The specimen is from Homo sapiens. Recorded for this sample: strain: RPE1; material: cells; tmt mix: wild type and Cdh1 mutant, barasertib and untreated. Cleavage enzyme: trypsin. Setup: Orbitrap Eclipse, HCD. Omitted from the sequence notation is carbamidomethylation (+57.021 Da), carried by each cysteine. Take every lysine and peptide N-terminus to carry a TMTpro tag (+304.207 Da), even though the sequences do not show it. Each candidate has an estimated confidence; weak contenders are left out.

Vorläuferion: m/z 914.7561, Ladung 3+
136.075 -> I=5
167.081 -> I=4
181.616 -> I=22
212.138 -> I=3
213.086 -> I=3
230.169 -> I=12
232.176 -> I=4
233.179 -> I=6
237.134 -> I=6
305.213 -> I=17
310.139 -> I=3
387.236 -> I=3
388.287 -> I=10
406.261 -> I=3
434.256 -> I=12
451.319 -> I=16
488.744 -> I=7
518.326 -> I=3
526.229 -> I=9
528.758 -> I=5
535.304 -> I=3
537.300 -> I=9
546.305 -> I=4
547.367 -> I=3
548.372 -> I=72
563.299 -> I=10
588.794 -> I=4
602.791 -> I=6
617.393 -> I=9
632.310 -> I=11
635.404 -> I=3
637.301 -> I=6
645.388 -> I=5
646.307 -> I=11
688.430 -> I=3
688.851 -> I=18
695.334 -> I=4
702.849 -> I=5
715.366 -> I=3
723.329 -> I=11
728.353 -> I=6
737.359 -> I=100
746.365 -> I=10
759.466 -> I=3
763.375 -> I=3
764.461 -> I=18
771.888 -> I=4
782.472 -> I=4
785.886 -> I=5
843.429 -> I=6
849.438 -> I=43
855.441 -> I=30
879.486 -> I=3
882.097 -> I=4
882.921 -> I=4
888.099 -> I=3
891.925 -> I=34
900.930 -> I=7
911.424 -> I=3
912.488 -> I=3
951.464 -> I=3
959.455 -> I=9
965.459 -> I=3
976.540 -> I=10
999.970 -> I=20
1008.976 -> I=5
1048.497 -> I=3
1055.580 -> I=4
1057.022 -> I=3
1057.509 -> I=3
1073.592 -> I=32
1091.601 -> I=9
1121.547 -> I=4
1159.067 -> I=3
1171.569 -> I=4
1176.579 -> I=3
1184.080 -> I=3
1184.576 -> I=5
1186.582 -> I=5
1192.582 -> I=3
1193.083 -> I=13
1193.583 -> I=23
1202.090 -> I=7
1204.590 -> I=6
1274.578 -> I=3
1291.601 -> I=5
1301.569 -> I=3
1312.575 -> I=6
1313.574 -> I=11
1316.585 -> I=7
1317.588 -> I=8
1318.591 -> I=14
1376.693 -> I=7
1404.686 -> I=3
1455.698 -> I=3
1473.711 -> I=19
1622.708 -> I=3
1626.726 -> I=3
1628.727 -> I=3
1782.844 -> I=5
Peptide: EECPRPMSIS[+79.9663]PPDFS[+79.9663]PK
Match probability: 99%
Mods: phosphorylation on S10 and phosphorylation on S15
Molecular formula: C101[13C]14H184N24[15N]4O40P2S2
Theoretical neutral mass: 2741.2492 Da
Precursor error: -1.0 ppm
Bonds covered: 11 of 16
From protein: Microtubule-associated protein 1B (MAP1B, P46821)
Residues the ladder does not order: P4-R5, P6-M7, P11-F14
Explained peaks: {"y1 +K": 451.319, "y2 +P": 548.372, "y3 +S[+79.9663]": 715.366, "y7": 1171.569, "b1 +E": 434.256, "b2 +E": 563.299, "b3 +C": 723.329, "b5(2+) +PR": 488.744, "b7(2+) +PM": 602.791, "b8 +S": 1291.601, "b8(2+)": 646.307, "b9 +I": 1404.686, "b9(2+)": 702.849, "y3-H3PO4": 617.393, "y4-H3PO4": 764.461, "y5-H3PO4": 879.486, "y6-H3PO4": 976.540, "y7-H3PO4": 1073.592, "y7-H3PO4(2+)": 537.300, "b5-NH3": 959.455, "b6-NH3(2+)": 528.758, "b8-NH3": 1274.578, "b8-H2O(2+)": 637.301, "b10-H3PO4": 1473.711, "b10-H3PO4(2+)": 737.359, "b11-H3PO4(2+)": 785.886, "b13-H3PO4": 1782.844, "b13-H3PO4(2+)": 891.925, "b14-H3PO4(2+)": 965.459, "a1": 406.261, "a2": 535.304, "a3": 695.334, "a9": 1376.693, "parent-H3PO4(3+)": 882.097, "internal PD": 213.086, "internal PPD": 310.139, "cleaved tag": 305.213}